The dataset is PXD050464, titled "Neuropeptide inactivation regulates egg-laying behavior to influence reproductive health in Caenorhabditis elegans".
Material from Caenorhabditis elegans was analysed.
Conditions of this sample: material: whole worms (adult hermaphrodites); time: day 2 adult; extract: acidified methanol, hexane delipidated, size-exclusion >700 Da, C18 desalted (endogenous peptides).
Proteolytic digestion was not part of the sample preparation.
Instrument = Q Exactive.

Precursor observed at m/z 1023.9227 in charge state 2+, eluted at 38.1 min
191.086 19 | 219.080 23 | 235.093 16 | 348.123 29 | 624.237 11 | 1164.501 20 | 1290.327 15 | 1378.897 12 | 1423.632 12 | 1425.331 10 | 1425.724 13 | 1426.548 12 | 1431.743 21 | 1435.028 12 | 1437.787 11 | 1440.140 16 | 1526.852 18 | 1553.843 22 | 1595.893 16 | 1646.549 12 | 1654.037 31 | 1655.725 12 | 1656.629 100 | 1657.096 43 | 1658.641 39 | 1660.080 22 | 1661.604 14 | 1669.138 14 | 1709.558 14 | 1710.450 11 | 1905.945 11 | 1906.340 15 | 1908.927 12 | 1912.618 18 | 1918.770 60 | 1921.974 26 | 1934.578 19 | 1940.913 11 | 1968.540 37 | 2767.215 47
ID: SMEFEMQSNEKNIEDSE (fairly high)
Molecular formula: C82H127N21O36S2; Mass error: +5.6 ppm; Cleavages seen: 5 of 16; From protein: FMRFamide-like neuropeptides 7 (flp-7, G5EEC2); Protein's organism: Caenorhabditis elegans; Neutral mass: 2045.831 Da
Fragment assignments: 191.086 [a2]; 219.080 [b2]; 235.093 [y2]; 348.123 [b3]; 624.237 [b5]; 1164.501 [y10]